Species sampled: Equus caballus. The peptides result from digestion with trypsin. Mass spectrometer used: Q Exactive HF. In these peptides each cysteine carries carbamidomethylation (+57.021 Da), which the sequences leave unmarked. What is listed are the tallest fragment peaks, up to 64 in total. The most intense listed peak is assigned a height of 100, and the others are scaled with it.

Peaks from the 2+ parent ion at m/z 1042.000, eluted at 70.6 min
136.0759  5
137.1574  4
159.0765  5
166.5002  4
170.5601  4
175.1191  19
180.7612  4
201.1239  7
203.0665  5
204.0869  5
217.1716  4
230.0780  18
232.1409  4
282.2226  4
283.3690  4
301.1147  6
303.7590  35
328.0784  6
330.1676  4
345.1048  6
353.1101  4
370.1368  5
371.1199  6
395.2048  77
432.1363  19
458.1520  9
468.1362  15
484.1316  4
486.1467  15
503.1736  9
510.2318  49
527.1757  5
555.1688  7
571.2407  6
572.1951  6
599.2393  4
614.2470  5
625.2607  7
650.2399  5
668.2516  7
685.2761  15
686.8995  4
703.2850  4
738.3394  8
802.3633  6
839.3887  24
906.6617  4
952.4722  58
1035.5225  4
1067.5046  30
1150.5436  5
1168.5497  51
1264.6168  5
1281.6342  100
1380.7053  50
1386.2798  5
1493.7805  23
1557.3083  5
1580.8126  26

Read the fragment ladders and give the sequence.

With a charge of 2+, the precursor at m/z 1042.000 amounts to 2081.985 Da as a neutral molecule.

y series, C-terminal end first, starting from the mass of water plus a proton (19.018):
y1 175.1191: +156.1013 = R
y2 232.1409: +57.0218 = G
y3 395.2048: +163.0639 = Y
y4 510.2318: +115.0270 = D
y5 625.2607: +115.0289 = D
y6 738.3394: +113.0787 = L/I
y7 839.3887: +101.0493 = T
y8 952.4722: +113.0835 = L/I
y9 1067.5046: +115.0324 = D
y10 1168.5497: +101.0451 = T
y11 1281.6342: +113.0845 = L/I
y12 1380.7053: +99.0711 = V
y13 1493.7805: +113.0752 = L/I
y14 1580.8126: +87.0321 = S
Step from the last y ion to MH+: 502.18 = an unassigned stretch

b ions: N-terminus first, starting mass one proton (1.007):
b2 203.0665: +202.0592 = a gap consistent with A + M, or D + S
b4 432.1363: +229.0698 = a gap consistent with D + N
b5 503.1736: +71.0373 = A
b7 703.2850: +200.1114 = a gap consistent with L/I + S, or T + V
b8 802.3633: +99.0783 = V

The steps fix (202.0592 Da)(229.0698 Da)ASLVLTDLTLDDYGR, where a mass stands for residues that they leave open. Any L could be I.

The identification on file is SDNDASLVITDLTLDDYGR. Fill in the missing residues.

- SD: calculated 202.059, observed 202.0592
- ND: calculated 229.070, observed 229.0698
The peptide's calculated mass is 2081.975 Da.

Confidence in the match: confident, 99%
Fragment ions: 1281.6342 [y11], 395.2048 [y3], 952.4722 [y8], 1168.5497 [y10], 1380.7053 [y12], 510.2318 [y4], 1067.5046 [y9], 1580.8126 [y14], 839.3887 [y7], 1493.7805 [y13], 432.1363 [b4], 175.1191 [y1], 230.0780 [int. DN], 486.1467 [b5-NH3], 685.2761 [b7-H2O], 503.1736 [b5], 738.3394 [y6], 201.1239 [int. SL], 625.2607 [y5], 572.1951 [b6-H2O], 345.1048 [int. DND], 301.1147 [int. NDA], 802.3633 [b8], 159.0765 [int. AS], 1264.6168 [y11-NH3], 1150.5436 [y10-H2O], 203.0665 [b2], 136.0759 [immonium Y], 330.1676 [int. ITD], 232.1409 [y2], 703.2850 [b7]